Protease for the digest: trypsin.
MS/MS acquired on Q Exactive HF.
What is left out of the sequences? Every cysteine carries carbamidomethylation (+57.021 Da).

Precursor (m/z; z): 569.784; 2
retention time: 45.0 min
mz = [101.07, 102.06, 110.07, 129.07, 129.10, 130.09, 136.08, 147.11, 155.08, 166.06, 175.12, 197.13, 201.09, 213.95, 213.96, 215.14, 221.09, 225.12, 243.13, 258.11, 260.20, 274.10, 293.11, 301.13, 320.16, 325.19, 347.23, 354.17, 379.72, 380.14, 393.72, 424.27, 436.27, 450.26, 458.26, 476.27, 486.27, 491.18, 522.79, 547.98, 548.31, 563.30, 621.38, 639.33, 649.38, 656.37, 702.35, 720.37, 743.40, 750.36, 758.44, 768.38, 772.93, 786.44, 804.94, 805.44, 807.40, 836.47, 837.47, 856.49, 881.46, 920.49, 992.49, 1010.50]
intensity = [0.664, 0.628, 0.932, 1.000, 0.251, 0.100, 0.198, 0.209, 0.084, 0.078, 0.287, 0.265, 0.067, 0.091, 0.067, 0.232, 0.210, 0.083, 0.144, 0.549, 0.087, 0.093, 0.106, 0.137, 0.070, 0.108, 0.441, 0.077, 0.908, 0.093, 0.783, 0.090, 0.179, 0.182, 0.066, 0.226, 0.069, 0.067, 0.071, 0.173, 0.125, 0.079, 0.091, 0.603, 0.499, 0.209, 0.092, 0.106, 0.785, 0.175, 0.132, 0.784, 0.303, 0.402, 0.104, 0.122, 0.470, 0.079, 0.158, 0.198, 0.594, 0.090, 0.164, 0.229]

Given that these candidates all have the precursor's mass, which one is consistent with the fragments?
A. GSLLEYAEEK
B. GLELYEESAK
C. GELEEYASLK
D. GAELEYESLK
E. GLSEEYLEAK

Answer: D, GAELEYESLK. The b and y ions that match come to 1 for A, 1 for B, 3 for C, 10 for D and 1 for E.

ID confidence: almost certain, 99%
Annotated peaks:
101.07 a2
102.06 imm E
129.07 b2
129.10 y1-H2O
130.09 y1-NH3
136.08 imm Y
147.11 y1
258.11 b3
260.20 y2
347.23 y3
380.14 YES internal
458.26 y4-H2O
476.27 y4
639.33 y5
750.36 y6-H2O
768.38 y6
881.46 y7
992.49 y8-H2O
1010.50 y8